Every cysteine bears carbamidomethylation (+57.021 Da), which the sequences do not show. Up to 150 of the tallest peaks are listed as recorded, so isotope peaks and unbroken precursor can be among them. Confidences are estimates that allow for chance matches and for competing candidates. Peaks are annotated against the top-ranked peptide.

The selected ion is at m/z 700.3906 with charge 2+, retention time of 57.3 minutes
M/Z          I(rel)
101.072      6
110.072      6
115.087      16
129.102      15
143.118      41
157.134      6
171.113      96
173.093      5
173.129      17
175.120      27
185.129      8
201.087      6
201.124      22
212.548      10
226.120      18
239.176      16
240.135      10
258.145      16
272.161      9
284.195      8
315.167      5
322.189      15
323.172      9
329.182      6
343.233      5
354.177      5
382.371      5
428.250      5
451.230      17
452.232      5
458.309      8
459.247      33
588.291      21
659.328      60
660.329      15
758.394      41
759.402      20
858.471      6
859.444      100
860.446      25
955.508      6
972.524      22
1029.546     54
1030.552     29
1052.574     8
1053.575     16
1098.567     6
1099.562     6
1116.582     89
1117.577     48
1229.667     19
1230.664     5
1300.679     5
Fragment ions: 175.120 y1 +R | 322.189 y2 +F | 459.247 y3 +H | 588.291 y4 +E | 659.328 y5 +A | 758.394 y6 +V | 859.444 y7 +T | 972.524 y8 +L | 1029.546 y9 +G | 1116.582 y10 +S | 1229.667 y11 +L | 1300.679 y12 +A | 171.113 b2 +VA | 284.195 b3 +L | 428.250 b5 +SG | 955.508 y8-NH3 | 1098.567 y10-H2O | 143.118 a2 | 157.134 internal AL-CO | 173.093 internal AE-CO | 173.129 internal LS-CO | 185.129 internal AL | 201.087 internal AE | 201.124 internal LS | 240.135 internal LSG-H2O | 258.145 internal LSG | 272.161 internal ALS | 329.182 internal ALSG | 110.072 imm H | 660.329 y5 isotope | 759.402 y6 isotope | 860.446 y7 isotope | 1030.552 y9 isotope | 1099.562 y10-H2O isotope | 1117.577 y10 isotope | 1230.664 y11 isotope
Suggested sequence: VALSGLTVAEHFR (firm, 99%)
PTMs: none; Precursor mass error: +3.4 ppm; Explained intensity: 84%; Backbone bonds with an ion: 12 of 12; Precursor neutral mass: 1398.767 Da; Order not shown by the fragments: none

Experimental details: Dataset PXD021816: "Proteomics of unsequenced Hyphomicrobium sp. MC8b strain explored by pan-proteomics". Origin (species): Hyphomicrobium sp. MC8b. Sample details: strain: MC8b; material: cells; medium: mineral minimal medium; time: exponential phase; genome: PRJEB40967. Protein digestion was performed with trypsin. Analysis was carried out on Q Exactive HF.